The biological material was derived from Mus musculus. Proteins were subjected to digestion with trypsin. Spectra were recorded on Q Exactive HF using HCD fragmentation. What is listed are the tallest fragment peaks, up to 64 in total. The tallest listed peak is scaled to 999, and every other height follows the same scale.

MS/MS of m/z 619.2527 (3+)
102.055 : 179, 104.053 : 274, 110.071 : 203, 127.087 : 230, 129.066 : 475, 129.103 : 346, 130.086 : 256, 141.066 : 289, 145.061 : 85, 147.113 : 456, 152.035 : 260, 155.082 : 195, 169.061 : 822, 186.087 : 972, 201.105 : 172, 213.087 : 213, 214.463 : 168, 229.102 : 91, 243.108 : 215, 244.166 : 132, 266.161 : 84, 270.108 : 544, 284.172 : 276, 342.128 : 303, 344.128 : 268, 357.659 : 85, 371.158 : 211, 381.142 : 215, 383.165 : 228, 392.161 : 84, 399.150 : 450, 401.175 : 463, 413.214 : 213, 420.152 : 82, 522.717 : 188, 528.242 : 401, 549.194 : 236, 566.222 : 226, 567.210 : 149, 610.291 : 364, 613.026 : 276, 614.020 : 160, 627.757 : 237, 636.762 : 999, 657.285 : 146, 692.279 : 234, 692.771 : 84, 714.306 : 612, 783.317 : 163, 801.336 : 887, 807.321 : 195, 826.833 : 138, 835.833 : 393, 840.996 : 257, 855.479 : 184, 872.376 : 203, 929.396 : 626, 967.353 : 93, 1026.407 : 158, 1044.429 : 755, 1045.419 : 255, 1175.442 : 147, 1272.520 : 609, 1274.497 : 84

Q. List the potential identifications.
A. GQGPDEPMDGASGEN[Deamidated]EHK - very high, 99%

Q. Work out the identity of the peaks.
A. 636.762 = y12^2+; 186.087 = b2; 801.336 = y7; 169.061 = b2-17; 1044.429 = y10; 929.396 = y9; 714.306 = y6; 1272.520 = y12; 270.108 = internal GPD; 129.066 = internal GA; 401.175 = y7^2+; 147.113 = y1; 399.150 = internal GPDE; 528.242 = y4; 835.833 = y16^2+; 129.103 = y1-18; 342.128 = internal PDE; 284.172 = y2; 104.053 = imm(M); 344.128 = internal PMD; 130.086 = y1-17; 627.757 = y12-18^2+; 692.279 = y13-18^2+; 127.087 = internal GP-28; 566.222 = b6-18; 243.108 = b3; 413.214 = y3; 213.087 = internal PD; 110.071 = imm(H); 872.376 = y8; 155.082 = internal GP; 807.321 = y15^2+; 522.717 = y10^2+; 102.055 = imm(E); 201.105 = internal PM-28; 783.317 = y7-18; 1026.407 = y10-18; 567.210 = b6-17; 657.285 = y5; 826.833 = y16-18^2+; 967.353 = b10-17; 229.102 = internal PM; 145.061 = internal SG; 357.659 = y6^2+; 266.161 = y2-18; 692.771 = y13-17^2+